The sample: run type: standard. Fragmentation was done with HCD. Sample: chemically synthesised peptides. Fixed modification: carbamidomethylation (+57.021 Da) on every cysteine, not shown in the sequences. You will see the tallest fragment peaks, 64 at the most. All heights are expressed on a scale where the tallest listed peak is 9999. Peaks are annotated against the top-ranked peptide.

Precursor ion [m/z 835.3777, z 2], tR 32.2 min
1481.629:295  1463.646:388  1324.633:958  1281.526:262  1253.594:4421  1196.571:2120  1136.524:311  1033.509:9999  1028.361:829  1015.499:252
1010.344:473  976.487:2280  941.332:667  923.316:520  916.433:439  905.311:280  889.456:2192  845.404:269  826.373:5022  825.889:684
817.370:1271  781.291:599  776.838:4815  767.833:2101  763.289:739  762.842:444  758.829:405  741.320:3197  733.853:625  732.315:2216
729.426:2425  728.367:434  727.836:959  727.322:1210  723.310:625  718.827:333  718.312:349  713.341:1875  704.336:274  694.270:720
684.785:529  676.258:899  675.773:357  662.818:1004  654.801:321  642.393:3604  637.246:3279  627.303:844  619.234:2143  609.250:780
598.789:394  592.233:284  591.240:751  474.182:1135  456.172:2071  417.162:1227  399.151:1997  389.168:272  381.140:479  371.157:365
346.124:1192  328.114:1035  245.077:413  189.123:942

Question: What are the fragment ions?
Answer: y2 189.123, b2 245.077, b3-H2O 328.114, b3 346.124, a4 389.168, b4-H2O 399.151, b4 417.162, b5-H2O 456.172, b5 474.182, y11++ 598.789, a6 609.250, b6-H2O 619.234, y12++ 627.303, b6 637.246, y6 642.393, y13++ 662.818, b13-H2O++ 675.773, b7-H2O 676.258, b7 694.270, y14-H2O++ 704.336, y14++ 713.341, y7 729.426, b14-H2O++ 732.315, b14++ 741.320, b8-H2O 763.289, b15-H2O++ 767.833, b15++ 776.838, precursor-H2O++ 826.373, y8 889.456, b9-H2O 923.316, b9 941.332, y9 976.487, b10-H2O 1010.344, y10-H2O 1015.499, b10 1028.361, y10 1033.509, y11 1196.571, y12 1253.594, b12 1281.526, y13 1324.633, b14 1481.629

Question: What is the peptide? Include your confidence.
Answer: EDTAGYGSCSPRSLAV
Conf.: confident
Not ruled out: nothing close

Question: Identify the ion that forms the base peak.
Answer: Ion y10 is the peak at m/z 1033.509: the last 10 residues (GSCSPRSLAV), charge 1+.

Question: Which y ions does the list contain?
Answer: y2, y6, y7, y8, y9, y10, y11, y12, y13 and y14.

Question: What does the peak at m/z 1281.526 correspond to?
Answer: The signal at m/z 1281.526 corresponds to b12, namely the first 12 residues (EDTAGYGSCSPR), charge 1+.